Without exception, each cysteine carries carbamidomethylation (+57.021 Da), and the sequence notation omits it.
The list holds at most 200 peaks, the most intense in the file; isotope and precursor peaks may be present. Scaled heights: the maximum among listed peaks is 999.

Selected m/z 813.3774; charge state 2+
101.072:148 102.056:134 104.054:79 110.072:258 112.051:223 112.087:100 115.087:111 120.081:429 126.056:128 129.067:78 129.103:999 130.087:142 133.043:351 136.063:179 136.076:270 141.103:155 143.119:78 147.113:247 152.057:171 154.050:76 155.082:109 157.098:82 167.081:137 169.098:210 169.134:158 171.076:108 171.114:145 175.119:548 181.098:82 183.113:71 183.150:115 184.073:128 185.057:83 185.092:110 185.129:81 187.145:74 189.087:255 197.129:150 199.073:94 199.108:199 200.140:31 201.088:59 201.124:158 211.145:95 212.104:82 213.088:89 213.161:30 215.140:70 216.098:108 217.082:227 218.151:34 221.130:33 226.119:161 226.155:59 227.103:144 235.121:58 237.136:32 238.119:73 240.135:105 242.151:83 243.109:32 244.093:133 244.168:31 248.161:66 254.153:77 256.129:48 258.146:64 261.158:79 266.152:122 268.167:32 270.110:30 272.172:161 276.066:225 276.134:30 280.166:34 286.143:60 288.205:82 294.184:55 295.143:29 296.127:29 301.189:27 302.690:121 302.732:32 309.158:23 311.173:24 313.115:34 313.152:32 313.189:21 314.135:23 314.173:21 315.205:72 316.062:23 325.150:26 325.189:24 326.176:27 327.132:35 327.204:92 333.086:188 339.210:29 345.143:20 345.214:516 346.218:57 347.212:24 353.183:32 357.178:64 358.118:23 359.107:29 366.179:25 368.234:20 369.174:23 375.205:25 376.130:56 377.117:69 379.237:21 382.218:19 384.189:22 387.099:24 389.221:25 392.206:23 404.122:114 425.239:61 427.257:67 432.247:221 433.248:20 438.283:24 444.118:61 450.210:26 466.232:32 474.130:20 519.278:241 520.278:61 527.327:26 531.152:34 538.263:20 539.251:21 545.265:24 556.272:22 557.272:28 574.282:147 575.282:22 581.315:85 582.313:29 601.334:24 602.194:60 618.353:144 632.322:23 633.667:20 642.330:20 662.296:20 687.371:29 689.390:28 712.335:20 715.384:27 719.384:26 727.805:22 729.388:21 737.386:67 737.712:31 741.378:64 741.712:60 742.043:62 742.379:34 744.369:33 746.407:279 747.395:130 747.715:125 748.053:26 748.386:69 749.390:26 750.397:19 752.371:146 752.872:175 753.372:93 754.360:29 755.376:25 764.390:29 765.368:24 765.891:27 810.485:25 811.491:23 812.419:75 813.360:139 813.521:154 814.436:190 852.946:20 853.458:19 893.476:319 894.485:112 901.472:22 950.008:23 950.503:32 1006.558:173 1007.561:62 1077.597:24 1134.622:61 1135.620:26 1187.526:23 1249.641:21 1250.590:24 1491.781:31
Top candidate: SECDGALFGAVSSPTK
Probability correct: 99%
Also possible: none
Modifications: only the fixed ones
Molecular formula: C68H108N18O26S
Calculated mass: 1624.7403 Da
Intensity explained: 37%
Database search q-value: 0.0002
From protein: homoisocitrate dehydrogenase (lys-7, Q7SH15)
Protein positions: 113-128
Precursor neutral mass: 1624.740 Da
Identified fragments: 147.113 y1, 248.161 y2, 345.214 y3, 432.247 y4, 519.278 y5, 618.353 y6, 689.390 y7, 746.407 y8, 893.476 y9, 1006.558 y10, 1077.597 y11, 1134.622 y12, 1249.641 y13, 217.082 b2, 377.117 b3, 129.103 y1-H2O, 130.087 y1-NH3, 327.204 y3-H2O, 199.073 b2-H2O, 359.107 b3-H2O, 474.130 b4-H2O, 531.152 b5-H2O, 602.194 b6-H2O, 189.087 a2, 240.135 int AVS-H2O, 242.151 int GAL, 244.093 int DGA, 258.146 int AVS, 276.134 int FGA, 286.143 int SPT, 333.086 int CDG, 357.178 int DGAL, 375.205 int FGAV, 389.221 int GALF, 404.122 int CDGA, 102.056 E immonium, 120.081 F immonium, 133.043 C(cam) immonium, 346.218 y3 iso1, 433.248 y4 iso1, 520.278 y5 iso1, 894.485 y9 iso1, 1007.561 y10 iso1, 1135.620 y12 iso1

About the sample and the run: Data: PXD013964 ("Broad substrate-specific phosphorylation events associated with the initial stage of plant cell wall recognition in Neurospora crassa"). The material is from Neurospora crassa. The protein sample was treated with trypsin for digestion. These spectra were measured on Q Exactive.